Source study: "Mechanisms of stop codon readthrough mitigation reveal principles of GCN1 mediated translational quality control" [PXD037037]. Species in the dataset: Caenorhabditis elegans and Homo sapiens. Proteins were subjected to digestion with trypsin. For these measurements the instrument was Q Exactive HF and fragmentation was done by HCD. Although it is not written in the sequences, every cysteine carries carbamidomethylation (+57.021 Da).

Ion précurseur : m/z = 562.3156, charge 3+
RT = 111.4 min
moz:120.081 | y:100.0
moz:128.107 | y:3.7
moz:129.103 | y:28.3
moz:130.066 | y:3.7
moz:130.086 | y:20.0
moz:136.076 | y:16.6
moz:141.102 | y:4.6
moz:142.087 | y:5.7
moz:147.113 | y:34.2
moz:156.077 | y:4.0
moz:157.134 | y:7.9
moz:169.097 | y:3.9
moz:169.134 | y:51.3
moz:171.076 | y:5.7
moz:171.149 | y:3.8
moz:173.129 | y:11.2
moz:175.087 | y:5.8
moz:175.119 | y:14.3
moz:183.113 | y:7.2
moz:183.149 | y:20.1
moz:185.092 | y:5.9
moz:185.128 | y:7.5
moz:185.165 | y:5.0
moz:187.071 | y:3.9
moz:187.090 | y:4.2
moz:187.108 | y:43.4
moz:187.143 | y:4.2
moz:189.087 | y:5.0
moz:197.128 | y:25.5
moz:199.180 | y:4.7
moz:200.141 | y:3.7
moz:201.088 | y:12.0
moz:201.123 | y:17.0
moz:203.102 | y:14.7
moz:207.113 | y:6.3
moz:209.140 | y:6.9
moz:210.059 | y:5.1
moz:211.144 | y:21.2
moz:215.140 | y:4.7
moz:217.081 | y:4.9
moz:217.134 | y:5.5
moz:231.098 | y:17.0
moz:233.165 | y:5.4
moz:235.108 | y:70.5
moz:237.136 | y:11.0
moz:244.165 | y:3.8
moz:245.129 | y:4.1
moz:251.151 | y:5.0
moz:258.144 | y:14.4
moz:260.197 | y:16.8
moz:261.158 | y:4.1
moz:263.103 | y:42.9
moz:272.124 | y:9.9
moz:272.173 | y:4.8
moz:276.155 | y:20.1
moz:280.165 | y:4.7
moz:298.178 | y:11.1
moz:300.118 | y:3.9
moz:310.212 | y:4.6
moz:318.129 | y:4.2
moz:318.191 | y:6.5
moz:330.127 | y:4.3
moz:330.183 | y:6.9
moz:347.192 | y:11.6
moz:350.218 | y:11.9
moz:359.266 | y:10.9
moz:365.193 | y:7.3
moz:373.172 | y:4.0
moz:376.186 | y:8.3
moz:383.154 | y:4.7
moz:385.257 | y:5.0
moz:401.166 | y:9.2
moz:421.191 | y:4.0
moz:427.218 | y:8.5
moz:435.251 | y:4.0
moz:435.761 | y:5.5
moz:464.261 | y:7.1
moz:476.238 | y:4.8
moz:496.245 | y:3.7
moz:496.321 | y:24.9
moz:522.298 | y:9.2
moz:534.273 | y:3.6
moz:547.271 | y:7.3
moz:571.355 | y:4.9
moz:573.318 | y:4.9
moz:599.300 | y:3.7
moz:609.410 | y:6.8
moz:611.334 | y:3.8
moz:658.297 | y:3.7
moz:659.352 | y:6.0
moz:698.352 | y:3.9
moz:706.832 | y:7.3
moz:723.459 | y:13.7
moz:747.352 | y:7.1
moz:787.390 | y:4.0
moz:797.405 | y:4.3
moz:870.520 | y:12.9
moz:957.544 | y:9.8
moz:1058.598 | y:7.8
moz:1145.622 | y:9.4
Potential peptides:
- LPVTESTSFNIHVIK [99%]
Modifications: none | Elemental formula: C77H125N19O23 | Monoisotopic mass: 1683.9196 Da | Error: +3.2 ppm | Explained intensity: 38% | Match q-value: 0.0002 | Source protein: DUF4091 domain-containing protein (CELE_F31E8.5, Q19938) | Protein's organism: Caenorhabditis elegans | Order not shown by the fragments: L1-P2, T4-E5
Peak annotations:
| m/z | ion |
|---|---|
| 147.11 | y1 |
| 260.20 | y2 |
| 359.27 | y3 |
| 496.32 | y4 |
| 609.41 | y5 |
| 723.46 | y6 |
| 870.52 | y7 |
| 435.76 | y7++ |
| 957.54 | y8 |
| 1058.60 | y9 |
| 1145.62 | y10 |
| 573.32 | y10++ |
| 211.14 | b2 |
| 310.21 | b3 |
| 129.10 | y1-H2O |
| 130.09 | y1-NH3 |
| 522.30 | b5-H2O |
| 797.41 | b8-H2O |
| 183.15 | a2 |
| 280.17 | int. PVT-H2O |
| 298.18 | int. PVT |
| 300.12 | int. TES-H2O |
| 318.13 | int. TES |
| 350.22 | int. IHV |
| 365.19 | int. NIH |
| 427.22 | int. PVTE |
| 464.26 | int. NIHV |
| 120.08 | Imm-F |